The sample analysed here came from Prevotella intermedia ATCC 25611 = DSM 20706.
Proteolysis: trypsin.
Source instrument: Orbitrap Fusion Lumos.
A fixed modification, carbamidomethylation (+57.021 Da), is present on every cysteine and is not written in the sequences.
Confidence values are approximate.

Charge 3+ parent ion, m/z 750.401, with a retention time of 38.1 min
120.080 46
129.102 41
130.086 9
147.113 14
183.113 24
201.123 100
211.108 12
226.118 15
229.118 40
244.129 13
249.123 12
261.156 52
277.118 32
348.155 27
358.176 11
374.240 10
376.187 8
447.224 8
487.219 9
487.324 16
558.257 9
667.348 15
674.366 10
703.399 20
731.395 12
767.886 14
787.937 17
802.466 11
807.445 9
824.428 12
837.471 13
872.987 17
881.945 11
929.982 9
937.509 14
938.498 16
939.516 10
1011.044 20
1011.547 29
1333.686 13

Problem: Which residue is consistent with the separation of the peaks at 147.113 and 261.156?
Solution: It works out to 114.043, which fits asparagine (N) (residue mass 114.043).

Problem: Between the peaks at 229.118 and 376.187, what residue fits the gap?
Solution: The step is 147.069; phenylalanine (F) has residue mass 147.068 and matches it.

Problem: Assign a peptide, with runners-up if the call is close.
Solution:
1. EVFEAVLKHEQHVTDLINK, probability 99%

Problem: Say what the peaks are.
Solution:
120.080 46 imm F
129.102 41 y1-H2O
130.086 9 y1-NH3
147.113 14 y1
183.113 24 unknown
201.123 100 a2
211.108 12 b2-H2O
226.118 15 unknown
229.118 40 b2
244.129 13 y2-NH3
249.123 12 internal FE-CO
261.156 52 y2
277.118 32 internal FE
348.155 27 internal FEA
358.176 11 b3-H2O
374.240 10 y3
376.187 8 b3
447.224 8 internal VFEA
487.219 9 b4-H2O
487.324 16 y4
558.257 9 b5-H2O
667.348 15 y11 2+
674.366 10 y17 3+
703.399 20 y6
731.395 12 y12 2+
767.886 14 unknown
787.937 17 y13 2+
802.466 11 y7
807.445 9 unknown
824.428 12 b14 2+
837.471 13 y14 2+
872.987 17 y15 2+
881.945 11 b15 2+
929.982 9 unknown
937.509 14 y16 2+
938.498 16 unknown
939.516 10 unknown
1011.044 20 y17 2+
1011.547 29 y17 2+ isotope
1333.686 13 y11